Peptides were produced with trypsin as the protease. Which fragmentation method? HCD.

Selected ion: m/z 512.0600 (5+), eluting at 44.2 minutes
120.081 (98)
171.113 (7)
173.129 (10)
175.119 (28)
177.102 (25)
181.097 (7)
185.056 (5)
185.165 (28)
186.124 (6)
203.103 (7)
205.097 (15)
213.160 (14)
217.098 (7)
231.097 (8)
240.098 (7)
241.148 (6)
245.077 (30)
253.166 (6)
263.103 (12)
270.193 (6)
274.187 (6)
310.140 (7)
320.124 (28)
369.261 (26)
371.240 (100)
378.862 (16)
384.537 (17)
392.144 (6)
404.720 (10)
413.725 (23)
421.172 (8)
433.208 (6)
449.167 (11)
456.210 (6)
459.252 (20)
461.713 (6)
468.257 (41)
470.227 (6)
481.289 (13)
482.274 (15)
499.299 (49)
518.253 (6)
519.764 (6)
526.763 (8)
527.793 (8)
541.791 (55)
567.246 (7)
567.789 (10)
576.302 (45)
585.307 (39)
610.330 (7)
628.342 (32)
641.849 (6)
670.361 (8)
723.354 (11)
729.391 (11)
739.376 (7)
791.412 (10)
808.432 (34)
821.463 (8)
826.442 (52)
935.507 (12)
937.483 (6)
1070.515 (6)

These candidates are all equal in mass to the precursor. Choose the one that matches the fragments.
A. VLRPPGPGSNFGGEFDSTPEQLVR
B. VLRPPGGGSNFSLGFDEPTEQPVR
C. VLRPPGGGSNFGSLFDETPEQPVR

B = VLRPPGGGSNFSLGFDEPTEQPVR.

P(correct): 99%
Assignments:
- 120.081: imm F
- 171.113: int. LG
- 175.119: y1
- 177.102: int. GF-28
- 185.165: a2
- 186.124: y3^2+
- 203.103: int. TE-28
- 205.097: int. GF
- 213.160: b2
- 231.097: int. TE
- 245.077: int. DE
- 263.103: int. FD
- 270.193: int. LR
- 274.187: y2
- 320.124: int. GFD
- 369.261: b3
- 371.240: y3
- 392.144: int. FDE
- 404.720: y7-18^2+
- 413.725: y7^2+
- 433.208: int. LGFD
- 449.167: int. GFDE
- 456.210: int. PTEQ
- 459.252: b10-18^2+
- 468.257: b10^2+
- 481.289: y4-18
- 482.274: y4-17
- 499.299: y4
- 541.791: b11^2+
- 576.302: b12-18^2+
- 585.307: b12^2+
- 610.330: y5-18
- 628.342: y5
- 641.849: b13^2+
- 670.361: b14^2+
- 729.391: y6
- 808.432: y7-18
- 821.463: b9
- 826.442: y7
- 935.507: b10
- 937.483: y8-18
- 1070.515: y9